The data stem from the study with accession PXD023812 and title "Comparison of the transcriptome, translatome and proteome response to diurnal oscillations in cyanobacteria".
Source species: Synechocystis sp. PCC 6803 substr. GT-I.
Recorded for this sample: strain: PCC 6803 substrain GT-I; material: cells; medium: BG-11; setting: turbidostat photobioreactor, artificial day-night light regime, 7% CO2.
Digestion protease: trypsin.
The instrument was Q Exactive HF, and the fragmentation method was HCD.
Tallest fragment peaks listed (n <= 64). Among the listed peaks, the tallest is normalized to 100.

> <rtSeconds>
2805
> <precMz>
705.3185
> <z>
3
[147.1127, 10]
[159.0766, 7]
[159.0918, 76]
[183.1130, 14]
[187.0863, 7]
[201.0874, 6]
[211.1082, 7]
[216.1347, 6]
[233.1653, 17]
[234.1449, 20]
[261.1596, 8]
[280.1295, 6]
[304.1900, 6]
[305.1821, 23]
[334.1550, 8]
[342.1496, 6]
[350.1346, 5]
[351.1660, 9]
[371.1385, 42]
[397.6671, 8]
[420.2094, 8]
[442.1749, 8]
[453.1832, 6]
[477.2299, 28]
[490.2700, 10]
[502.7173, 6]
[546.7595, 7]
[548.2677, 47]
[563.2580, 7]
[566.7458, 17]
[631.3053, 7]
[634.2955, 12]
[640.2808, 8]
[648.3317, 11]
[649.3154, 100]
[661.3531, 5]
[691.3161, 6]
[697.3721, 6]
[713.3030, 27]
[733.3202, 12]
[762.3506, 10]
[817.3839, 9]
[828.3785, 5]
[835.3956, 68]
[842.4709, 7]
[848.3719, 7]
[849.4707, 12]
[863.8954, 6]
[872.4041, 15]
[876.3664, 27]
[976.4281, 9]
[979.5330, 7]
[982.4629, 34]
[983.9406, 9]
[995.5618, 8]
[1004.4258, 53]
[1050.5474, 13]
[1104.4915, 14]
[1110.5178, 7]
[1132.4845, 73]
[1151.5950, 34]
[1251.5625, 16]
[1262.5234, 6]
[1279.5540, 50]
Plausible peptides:
1. (pyro)-QDM(ox)AC(cam)LIREYQEVMNSK (prob. 0.60)
Precursor neutral mass: 2112.934 Da
Peak annotations:
y1: 147.1127
y2-H2O: 216.1347
y2: 234.1449
b10++: 640.2808
y7-H2O: 817.3839
y7: 835.3956
b10-NH3: 1262.5234
b10: 1279.5540